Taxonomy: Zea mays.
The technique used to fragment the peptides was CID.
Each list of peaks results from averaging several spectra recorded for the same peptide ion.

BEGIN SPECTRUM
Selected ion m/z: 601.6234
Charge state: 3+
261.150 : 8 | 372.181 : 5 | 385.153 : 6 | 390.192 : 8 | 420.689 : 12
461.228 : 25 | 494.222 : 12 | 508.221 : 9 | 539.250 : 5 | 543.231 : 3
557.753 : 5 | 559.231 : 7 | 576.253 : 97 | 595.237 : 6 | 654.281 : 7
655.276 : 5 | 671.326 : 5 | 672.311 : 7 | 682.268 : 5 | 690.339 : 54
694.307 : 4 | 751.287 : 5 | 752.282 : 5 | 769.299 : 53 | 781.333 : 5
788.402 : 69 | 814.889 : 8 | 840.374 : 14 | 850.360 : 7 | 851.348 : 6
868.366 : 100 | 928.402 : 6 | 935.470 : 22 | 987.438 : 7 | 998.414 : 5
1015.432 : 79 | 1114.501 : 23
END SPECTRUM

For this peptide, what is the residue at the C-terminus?
Residue: lysine (K).

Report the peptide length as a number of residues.
The peptide has 16 residues.

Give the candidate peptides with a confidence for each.
SSLNHDDVFVLDAENK
Estimated probability: 0.99

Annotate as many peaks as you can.
| m/z | ion |
|---|---|
| 868.366 | b8 |
| 576.253 | y5 |
| 1015.432 | b9 |
| 788.402 | y7 |
| 769.299 | b7 |
| 461.228 | y4 |
| 1114.501 | b10 |
| 935.470 | y8 |
| 840.374 | a8 |
| 508.221 | b9²⁺ |
| 390.192 | y3 |
| 814.889 | y14²⁺ |
| 261.150 | y2 |
| 672.311 | y6-NH3 |
| 850.360 | b8-H2O |
| 654.281 | b6 |
| 987.438 | a9 |
| 559.231 | y5-NH3 |
| 851.348 | b8-NH3 |
| 385.153 | b7²⁺ |
| 998.414 | b9-NH3 |
| 671.326 | y6-H2O |
| 539.250 | b5 |
| 557.753 | b10²⁺ |
| 655.276 | b6 13C |
| 372.181 | y3-H2O |
| 751.287 | b7-H2O |